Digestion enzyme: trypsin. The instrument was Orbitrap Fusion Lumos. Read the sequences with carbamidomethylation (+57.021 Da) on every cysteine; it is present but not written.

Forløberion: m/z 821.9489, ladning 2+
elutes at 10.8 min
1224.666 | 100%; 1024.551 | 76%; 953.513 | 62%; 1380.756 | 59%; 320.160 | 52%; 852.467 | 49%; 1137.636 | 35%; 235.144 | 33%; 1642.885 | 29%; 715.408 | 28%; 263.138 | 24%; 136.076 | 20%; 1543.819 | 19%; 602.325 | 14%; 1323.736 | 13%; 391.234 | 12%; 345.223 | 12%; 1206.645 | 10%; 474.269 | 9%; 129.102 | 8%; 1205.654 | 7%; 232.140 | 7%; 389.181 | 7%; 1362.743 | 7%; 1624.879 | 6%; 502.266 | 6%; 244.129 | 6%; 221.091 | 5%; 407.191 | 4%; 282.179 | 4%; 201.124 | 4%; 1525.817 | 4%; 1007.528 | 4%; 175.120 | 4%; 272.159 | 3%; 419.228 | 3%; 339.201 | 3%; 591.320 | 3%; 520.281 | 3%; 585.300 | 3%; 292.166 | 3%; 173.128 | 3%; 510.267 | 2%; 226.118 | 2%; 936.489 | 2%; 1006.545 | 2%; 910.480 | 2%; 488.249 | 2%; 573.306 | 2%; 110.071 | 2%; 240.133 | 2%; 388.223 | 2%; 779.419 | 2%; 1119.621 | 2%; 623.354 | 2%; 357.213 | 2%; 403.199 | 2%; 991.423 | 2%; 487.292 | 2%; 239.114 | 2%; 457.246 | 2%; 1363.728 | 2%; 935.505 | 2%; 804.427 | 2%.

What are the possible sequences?
VYGVSLATHLQELGR [99%]

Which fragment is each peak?
110.071 [Imm-H], 136.076 [Imm-Y], 173.128 [int(SL-CO)], 175.120 [y1], 201.124 [int(SL)], 221.091 [int(YG)], 226.118 [int(GVS-H2O)], 232.140 [y2], 235.144 [a2], 239.114 [int(TH)], 244.129 [int(GVS)], 263.138 [b2], 272.159 [int(SLA)], 292.166 [a3], 320.160 [b3], 345.223 [y3], 357.213 [int(GVSL)], 391.234 [a4], 407.191 [int(YGVS)], 419.228 [b4], 474.269 [y4], 488.249 [b5-H2O], 585.300 [y5-NH3], 602.325 [y5], 715.408 [y6], 852.467 [y7], 910.480 [b9-H2O], 935.505 [y8-H2O], 936.489 [y8-NH3], 953.513 [y8], 1006.545 [y9-H2O], 1007.528 [y9-NH3], 1024.551 [y9], 1119.621 [y10-H2O], 1137.636 [y10], 1224.666 [y11], 1323.736 [y12], 1362.743 [y13-H2O], 1363.728 [y13-NH3], 1380.756 [y13], 1525.817 [y14-H2O], 1543.819 [y14], 1642.885 [precursor]

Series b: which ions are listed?
b2, b3 and b4.

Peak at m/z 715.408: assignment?
The peak at m/z 715.408 is the ion y6, which here means the last 6 residues (LQELGR), charge 1+.

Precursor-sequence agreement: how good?
The error is -0.4 ppm, given a calculated m/z of 821.9492.